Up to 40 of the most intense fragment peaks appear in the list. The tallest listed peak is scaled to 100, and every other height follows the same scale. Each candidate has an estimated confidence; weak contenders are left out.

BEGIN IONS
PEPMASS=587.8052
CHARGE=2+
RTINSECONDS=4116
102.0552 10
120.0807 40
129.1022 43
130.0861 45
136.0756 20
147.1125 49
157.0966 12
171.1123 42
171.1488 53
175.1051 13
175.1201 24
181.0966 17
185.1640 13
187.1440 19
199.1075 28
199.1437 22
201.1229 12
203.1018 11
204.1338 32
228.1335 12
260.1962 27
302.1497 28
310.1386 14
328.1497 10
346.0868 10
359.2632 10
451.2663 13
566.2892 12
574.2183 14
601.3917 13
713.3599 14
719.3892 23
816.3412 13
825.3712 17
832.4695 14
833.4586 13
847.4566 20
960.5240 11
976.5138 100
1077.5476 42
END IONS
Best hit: PTEMDIEVIK - 0.99
Calculated mass: 1173.5951 Da | Error: +0.6 ppm | Backbone bonds with an ion: 7 of 9 | Source protein: ADF-H domain-containing protein (AXG93_2727s1120, A0A176VEX0) | Position in protein: 183-192 | Observed mass: 1173.596 Da
Peak assignments:
102.06 → imm. E
129.10 → y1-H2O
130.09 → y1-NH3
147.11 → y1
171.11 → a2
181.10 → b2-H2O
199.11 → b2
260.20 → y2
310.14 → b3-H2O
328.15 → b3
359.26 → y3
574.22 → b5
601.39 → y5
816.34 → b7
847.46 → y7
1077.55 → y9

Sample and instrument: Species of origin: Marchantia polymorpha. Proteolysis was carried out with trypsin. MS instrument: Q Exactive Plus | fragmentation: HCD.